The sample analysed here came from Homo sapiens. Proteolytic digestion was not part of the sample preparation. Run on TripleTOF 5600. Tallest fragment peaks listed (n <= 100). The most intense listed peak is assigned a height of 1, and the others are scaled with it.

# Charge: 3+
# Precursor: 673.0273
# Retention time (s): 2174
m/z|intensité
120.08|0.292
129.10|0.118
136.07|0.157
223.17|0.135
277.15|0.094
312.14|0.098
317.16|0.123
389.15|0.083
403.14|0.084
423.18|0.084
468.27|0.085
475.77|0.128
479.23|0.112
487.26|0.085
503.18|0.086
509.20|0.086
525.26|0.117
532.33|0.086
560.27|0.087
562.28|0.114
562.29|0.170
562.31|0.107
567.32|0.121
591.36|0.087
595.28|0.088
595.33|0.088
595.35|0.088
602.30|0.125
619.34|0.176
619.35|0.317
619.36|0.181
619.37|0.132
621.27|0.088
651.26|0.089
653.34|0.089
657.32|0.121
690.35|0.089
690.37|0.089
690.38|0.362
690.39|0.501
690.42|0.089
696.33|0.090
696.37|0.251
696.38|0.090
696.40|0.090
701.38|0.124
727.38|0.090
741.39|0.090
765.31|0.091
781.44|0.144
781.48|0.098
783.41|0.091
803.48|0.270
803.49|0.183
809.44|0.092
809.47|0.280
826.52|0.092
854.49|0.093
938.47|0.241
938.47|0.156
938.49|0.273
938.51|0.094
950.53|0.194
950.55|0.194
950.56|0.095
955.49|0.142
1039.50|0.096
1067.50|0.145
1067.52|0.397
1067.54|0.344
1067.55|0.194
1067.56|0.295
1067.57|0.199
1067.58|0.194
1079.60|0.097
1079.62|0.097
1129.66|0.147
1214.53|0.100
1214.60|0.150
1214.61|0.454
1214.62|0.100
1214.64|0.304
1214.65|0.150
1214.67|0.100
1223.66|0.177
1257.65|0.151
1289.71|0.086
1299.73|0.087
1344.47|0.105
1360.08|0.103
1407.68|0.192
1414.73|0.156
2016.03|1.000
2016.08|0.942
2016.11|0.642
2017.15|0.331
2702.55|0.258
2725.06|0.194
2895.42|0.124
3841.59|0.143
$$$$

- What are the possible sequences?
  [Gln->pyro-Glu]-QDRLVTLEEFLASTQRK
Chance of being right: 0.99
Alternatives: -

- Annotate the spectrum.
  120.08  immonium F
475.77  y(8)++
479.23  b(4)-NH3
525.26  b(9)-H2O++
532.33  y(4)
595.33  b(5)
619.35  y(5)
690.39  y(6)
696.37  b(6)
803.48  y(7)
809.44  b(7)
938.49  b(8)
950.55  y(8)
1067.54  b(9)
1079.60  y(9)
1214.61  b(10)

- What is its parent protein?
  Nucleobindin-1 (NUCB1, Q02818), residues 308 to 324.

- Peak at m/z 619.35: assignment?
  You are looking at y(5) at m/z 619.35, which corresponds to the last 5 residues (STQRK), charge 1+.

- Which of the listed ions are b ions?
  b5, b6, b7, b8, b9 and b10.